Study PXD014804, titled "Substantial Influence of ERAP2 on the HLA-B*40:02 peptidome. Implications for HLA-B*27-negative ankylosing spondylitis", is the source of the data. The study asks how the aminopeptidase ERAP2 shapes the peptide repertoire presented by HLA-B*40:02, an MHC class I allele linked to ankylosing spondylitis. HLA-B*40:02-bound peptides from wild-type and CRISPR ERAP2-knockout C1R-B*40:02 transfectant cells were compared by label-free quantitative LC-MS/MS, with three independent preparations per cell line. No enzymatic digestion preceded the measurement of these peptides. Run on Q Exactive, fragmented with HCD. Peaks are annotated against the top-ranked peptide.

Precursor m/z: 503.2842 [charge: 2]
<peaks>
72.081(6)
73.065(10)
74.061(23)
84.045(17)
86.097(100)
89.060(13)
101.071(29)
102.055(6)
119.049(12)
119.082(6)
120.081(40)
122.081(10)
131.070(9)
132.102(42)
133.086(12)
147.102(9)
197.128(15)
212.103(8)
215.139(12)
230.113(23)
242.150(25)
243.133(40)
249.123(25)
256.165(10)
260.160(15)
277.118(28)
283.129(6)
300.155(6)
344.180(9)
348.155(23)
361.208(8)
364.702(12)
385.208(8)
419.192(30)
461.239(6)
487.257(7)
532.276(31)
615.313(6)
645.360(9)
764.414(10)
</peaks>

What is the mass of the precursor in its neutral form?
A neutral mass of 1004.554 Da follows from (m/z − 1.00728) × 2.

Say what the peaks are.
[(132.102, "y1 +L"), (260.160, "y2 +Q"), (361.208, "y3 +T"), (277.118, "b2 +FE"), (348.155, "b3 +A"), (419.192, "b4 +A"), (532.276, "b5 +I"), (645.360, "b6 +L"), (242.150, "y2-H2O"), (243.133, "y2-NH3"), (344.180, "y3-NH3"), (249.123, "a2"), (197.128, "int(LT-H2O)"), (212.103, "int(TQ-H2O)"), (215.139, "int(LT)"), (230.113, "int(TQ)"), (256.165, "int(AAI)"), (385.208, "int(EAAI)"), (74.061, "immonium T"), (84.045, "immonium E-H2O"), (86.097, "immonium L/I"), (101.071, "immonium Q"), (102.055, "immonium E"), (120.081, "immonium F")]

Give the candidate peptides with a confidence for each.
FEAAILTQL, secure, 99%